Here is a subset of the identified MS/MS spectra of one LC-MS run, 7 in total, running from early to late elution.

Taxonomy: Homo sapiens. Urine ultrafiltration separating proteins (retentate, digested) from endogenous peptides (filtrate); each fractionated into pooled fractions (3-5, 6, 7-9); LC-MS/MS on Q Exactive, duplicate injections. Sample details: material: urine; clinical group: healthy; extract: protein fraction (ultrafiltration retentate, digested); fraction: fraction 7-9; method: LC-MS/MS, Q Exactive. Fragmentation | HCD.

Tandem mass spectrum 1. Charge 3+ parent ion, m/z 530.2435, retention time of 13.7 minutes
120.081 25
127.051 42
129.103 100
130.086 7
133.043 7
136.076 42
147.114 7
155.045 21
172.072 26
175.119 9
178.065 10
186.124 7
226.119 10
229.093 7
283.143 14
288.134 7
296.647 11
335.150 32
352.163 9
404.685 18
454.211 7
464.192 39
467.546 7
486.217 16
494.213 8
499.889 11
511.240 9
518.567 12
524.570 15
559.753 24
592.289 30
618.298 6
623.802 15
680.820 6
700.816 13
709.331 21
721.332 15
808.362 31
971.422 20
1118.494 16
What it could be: {"GNGNKFYSEKEC[+57.0215]R": 0.99}
Ions assigned: 136.076 (immonium Y) | 464.192 (y3) | 335.150 (y2) | 808.362 (y6) | 592.289 (y4) | 172.072 (b2) | 120.081 (immonium F) | 559.753 (y8++) | 709.331 (y11++) | 155.045 (b2-NH3) | 971.422 (y7) | 404.685 (y6++) | 486.217 (y7++) | 1118.494 (y8) | 524.570 (parent-NH3+++) | 721.332 (y5) | 623.802 (y9++) | 700.816 (y11-NH3++) | 296.647 (y4++) | 511.240 (y12+++) | 352.163 (y5-H2O++) | 175.119 (y1) | 288.134 (y4-NH3++) | 133.043 (immonium C(cam)) | 229.093 (b3) | 618.298 (b6) | 680.820 (y10++)

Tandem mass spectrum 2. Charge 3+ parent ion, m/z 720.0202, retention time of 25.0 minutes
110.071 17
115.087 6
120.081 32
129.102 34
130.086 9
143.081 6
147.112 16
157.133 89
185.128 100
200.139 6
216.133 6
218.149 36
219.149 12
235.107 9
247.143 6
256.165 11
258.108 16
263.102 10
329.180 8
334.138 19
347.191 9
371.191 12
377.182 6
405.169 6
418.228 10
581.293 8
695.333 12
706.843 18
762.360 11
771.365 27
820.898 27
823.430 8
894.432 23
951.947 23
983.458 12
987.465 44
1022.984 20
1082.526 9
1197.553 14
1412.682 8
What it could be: {"LAADFVESKDVC[+57.0215]KNYAEAK": 0.99}
Ions assigned: 185.128 (b2) | 157.133 (a2) | 987.465 (y17++) | 218.149 (y2) | 129.102 (y1-H2O) | 120.081 (immonium F) | 820.898 (y14++) | 771.365 (y13++) | 951.947 (y16++) | 894.432 (y15++) | 1022.984 (y18++) | 334.138 (int. ADF) | 706.843 (y12++) | 147.112 (y1) | 258.108 (int. AAD) | 1197.553 (y10) | 219.149 (int. FV-CO) | 371.191 (b4) | 983.458 (y8) | 695.333 (y6) | 256.165 (b3) | 762.360 (y13-H2O++) | 263.102 (int. DF) | 418.228 (y4) | 130.086 (y1-NH3) | 347.191 (y3) | 235.107 (int. YA) | 1082.526 (y9) | 823.430 (y7) | 1412.682 (y12) | 329.180 (y3-H2O) | 581.293 (y5) | 247.143 (int. FV) | 143.081 (int. AA) | 115.087 (int. AA-CO) | 200.139 (y2-H2O) | 216.133 (int. SK)

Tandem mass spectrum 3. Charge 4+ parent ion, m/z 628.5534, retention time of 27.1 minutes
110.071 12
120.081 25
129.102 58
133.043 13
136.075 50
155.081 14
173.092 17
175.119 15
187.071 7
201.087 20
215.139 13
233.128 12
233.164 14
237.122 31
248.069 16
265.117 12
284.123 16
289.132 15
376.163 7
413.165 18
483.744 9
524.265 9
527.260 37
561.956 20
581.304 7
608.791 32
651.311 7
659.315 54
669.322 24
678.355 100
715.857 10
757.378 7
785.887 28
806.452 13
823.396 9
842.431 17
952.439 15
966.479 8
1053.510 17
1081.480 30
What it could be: {"KTFYEPGEEITYSC[+57.0215]KPGYVSR": 0.99}
Ions assigned: 678.355 (y6) | 659.315 (y11++) | 136.075 (immonium Y) | 527.260 (y9++) | 608.791 (y10++) | 237.122 (int. TY-CO) | 1081.480 (b9) | 120.081 (immonium F) | 669.322 (b5) | 413.165 (int. EPGE) | 1053.510 (y9) | 248.069 (int. SC[+57.0215]) | 284.123 (int. EPG) | 289.132 (int. C[+57.0215]K) | 952.439 (b8) | 175.119 (y1) | 155.081 (int. PG) | 133.043 (immonium C(cam)) | 215.139 (int. IT) | 806.452 (y7) | 265.117 (int. TY) | 715.857 (y12++) | 483.744 (y8++) | 823.396 (b7) | 966.479 (y8) | 651.311 (b5-H2O) | 581.304 (y5) | 187.071 (int. GE) | 376.163 (int. SC[+57.0215]K)

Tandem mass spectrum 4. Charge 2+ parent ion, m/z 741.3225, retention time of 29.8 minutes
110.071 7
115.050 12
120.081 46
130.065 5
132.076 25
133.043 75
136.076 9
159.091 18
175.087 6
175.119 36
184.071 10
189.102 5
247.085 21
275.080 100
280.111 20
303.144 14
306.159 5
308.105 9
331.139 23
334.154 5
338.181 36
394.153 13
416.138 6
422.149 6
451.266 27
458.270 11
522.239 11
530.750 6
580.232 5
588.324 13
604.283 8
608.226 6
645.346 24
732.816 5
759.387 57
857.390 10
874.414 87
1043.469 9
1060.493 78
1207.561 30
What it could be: {"GGC[+57.0215]FWDNGHLYR": 0.99}
Ions assigned: 275.080 (b3) | 874.414 (y7) | 1060.493 (y8) | 133.043 (immonium C(cam)) | 759.387 (y6) | 120.081 (immonium F) | 338.181 (y2) | 175.119 (y1) | 1207.561 (y9) | 451.266 (y3) | 645.346 (y5) | 247.085 (a3) | 280.111 (int. C[+57.0215]F-CO) | 159.091 (immonium W) | 394.153 (a4) | 588.324 (y4) | 115.050 (b2) | 522.239 (y8-NH3++) | 857.390 (y7-NH3) | 136.076 (immonium Y) | 1043.469 (y8-NH3) | 308.105 (int. C[+57.0215]F) | 604.283 (y9++) | 110.071 (immonium H) | 530.750 (y8++) | 608.226 (b5) | 422.149 (b4) | 306.159 (int. FW-CO) | 334.154 (int. FW) | 580.232 (a5)

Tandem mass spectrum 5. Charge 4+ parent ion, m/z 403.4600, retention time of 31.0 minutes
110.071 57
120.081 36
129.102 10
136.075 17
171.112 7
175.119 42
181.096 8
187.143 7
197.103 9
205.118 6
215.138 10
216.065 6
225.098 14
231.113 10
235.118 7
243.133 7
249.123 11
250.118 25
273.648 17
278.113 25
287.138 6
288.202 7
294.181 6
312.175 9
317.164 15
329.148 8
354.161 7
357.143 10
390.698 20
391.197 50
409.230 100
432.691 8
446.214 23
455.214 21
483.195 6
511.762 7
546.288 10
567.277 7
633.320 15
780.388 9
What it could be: {"NYLPTLEFSHPHR": 0.90}
Ions assigned: 409.230 (y3) | 110.071 (immonium H) | 391.197 (b3) | 175.119 (y1) | 120.081 (immonium F) | 278.113 (b2) | 250.118 (a2) | 446.214 (y7-H2O++) | 455.214 (y7++) | 390.698 (y6++) | 273.648 (y4++) | 136.075 (immonium Y) | 633.320 (y5) | 317.164 (y5++) | 225.098 (int. SH) | 546.288 (y4) | 215.138 (int. TL) | 780.388 (y6) | 312.175 (y2) | 197.103 (int. SH-CO) | 235.118 (int. HP) | 511.762 (y8++) | 187.143 (int. TL-CO) | 243.133 (int. LE) | 205.118 (y3++)

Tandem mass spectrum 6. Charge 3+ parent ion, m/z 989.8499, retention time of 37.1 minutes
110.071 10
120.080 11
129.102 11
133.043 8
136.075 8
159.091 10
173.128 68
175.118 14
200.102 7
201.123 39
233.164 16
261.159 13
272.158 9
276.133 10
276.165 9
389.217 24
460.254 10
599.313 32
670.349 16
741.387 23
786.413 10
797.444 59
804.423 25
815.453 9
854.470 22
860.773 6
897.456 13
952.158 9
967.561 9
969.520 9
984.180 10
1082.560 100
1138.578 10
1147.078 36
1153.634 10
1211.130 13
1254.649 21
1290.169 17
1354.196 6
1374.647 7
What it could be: {"IFQASKEPENTEPPTVIRDNINWLR": 0.90}
Ions assigned: 1082.560 (y18++) | 173.128 (int. TV-CO) | 797.444 (y13++) | 201.123 (int. TV) | 1147.078 (y19++) | 804.423 (b7) | 389.217 (b3) | 1254.649 (y21++) | 1290.169 (y22++) | 233.164 (a2) | 175.118 (y1) | 1211.130 (y20++) | 261.159 (b2) | 120.080 (immonium F) | 276.133 (int. FQ) | 786.413 (b7-H2O) | 984.180 (parent-NH3+++) | 159.091 (immonium W) | 460.254 (b4) | 952.158 (y24+++) | 969.520 (y16++) | 815.453 (y6) | 1374.647 (b12) | 200.102 (int. QA) | 1354.196 (y23++)

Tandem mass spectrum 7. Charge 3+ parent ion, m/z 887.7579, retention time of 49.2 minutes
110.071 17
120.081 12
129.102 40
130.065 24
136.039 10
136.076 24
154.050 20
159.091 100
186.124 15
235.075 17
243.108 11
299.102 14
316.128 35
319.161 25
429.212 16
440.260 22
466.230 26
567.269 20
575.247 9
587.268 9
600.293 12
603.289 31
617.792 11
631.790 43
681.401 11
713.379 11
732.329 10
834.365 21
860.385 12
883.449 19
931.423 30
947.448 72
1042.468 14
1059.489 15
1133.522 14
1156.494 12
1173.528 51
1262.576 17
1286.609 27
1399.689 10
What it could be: {"SM[+15.9949]GGKEDLIWELLNQAQEHFGKD": 0.99}
Ions assigned: 159.091 (immonium W) | 947.448 (b9) | 1173.528 (y10) | 631.790 (b11++) | 316.128 (int. WE) | 603.289 (y5) | 931.423 (y8) | 1286.609 (y11) | 466.230 (y4) | 319.161 (y3) | 834.365 (b8) | 567.269 (b10++) | 883.449 (b9-CH4SO) | 1262.576 (b11) | 235.075 (b2) | 110.071 (immonium H) | 429.212 (int. IWE) | 186.124 (int. GK) | 1059.489 (y9) | 1133.522 (b10) | 1042.468 (y9-NH3) | 120.081 (immonium F) | 860.385 (y7) | 1156.494 (y10-NH3) | 243.108 (int. NQ) | 732.329 (y6) | 1399.689 (y12) | 587.268 (y10++)